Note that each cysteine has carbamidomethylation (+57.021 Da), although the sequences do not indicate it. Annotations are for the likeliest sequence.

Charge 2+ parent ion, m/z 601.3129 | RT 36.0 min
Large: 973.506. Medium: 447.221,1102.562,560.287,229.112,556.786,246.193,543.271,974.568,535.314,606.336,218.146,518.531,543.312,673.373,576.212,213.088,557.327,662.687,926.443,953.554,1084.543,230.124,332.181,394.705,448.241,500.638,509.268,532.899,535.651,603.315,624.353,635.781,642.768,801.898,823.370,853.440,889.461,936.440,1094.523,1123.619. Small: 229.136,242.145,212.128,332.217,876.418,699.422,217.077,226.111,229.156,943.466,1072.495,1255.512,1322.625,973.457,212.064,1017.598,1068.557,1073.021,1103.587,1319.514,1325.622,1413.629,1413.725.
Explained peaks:
- 332.18: y3
- 447.22: y4
- 560.29: y5
- 673.37: y6
- 973.51: y9
- 1102.56: y10
- 229.11: b2
- 543.27: y5-NH3
- 1084.54: y10-H2O
Interpretation: VEGGWILDGQK
Chance of being right: 99%
Modified residues: none
Chemical formula: C54H84N14O17
Theoretical neutral mass: 1200.6139 Da
Error: -2.2 ppm
Share of listed intensity explained: 30%
Bonds covered: 6 of 10
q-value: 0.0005

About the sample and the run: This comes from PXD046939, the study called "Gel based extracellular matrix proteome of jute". The biological material was derived from Corchorus olitorius. Experimental condition: strain: O-4; material: seedling. Protease for the digest: trypsin. Instrument: TripleTOF 6600.